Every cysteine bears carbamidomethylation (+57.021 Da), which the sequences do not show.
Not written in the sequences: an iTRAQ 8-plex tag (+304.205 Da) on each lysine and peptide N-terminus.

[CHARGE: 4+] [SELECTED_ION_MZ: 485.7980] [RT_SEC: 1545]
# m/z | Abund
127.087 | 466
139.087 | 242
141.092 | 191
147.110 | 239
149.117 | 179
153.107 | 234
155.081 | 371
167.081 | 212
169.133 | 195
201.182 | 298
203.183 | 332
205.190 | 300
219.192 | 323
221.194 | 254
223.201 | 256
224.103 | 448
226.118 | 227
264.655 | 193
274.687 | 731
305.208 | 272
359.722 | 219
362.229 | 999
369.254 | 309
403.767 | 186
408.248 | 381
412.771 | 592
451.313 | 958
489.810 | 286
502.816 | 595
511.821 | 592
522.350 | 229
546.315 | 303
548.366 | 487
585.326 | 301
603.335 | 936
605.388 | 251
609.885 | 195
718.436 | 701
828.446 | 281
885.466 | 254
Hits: {"KSPTPVAEAK": 0.90}
PTMs: only the fixed ones
Precursor error: -12.4 ppm
Matched intensity: 26%
Cleavages seen: 6 of 9
Source protein: Microtubule associated protein 1B (MAP1B, A0A452EI94)
Position in protein: 741-750
Taxon: Capra hircus
Measured neutral mass: 1939.163 Da
Order taken from the database: P3-T4, P5-V6, A7-E8
Matched peaks: {"y1": 451.31, "y2": 522.35, "b1^2+": 369.25, "b2^2+": 412.77, "b4^2+": 511.82, "b6^2+": 609.89, "b2-18^2+": 403.77, "b4-18^2+": 502.82, "intact tag": 305.21}

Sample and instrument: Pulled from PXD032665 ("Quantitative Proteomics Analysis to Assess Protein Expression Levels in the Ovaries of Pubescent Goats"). The analysed material came from Capra hircus. Recorded for this sample: strain: Anhui white goat; material: ovary; itraq mix: prepubertal and pubertal ovaries. Protease: trypsin. The peptides were measured on Q Exactive HF.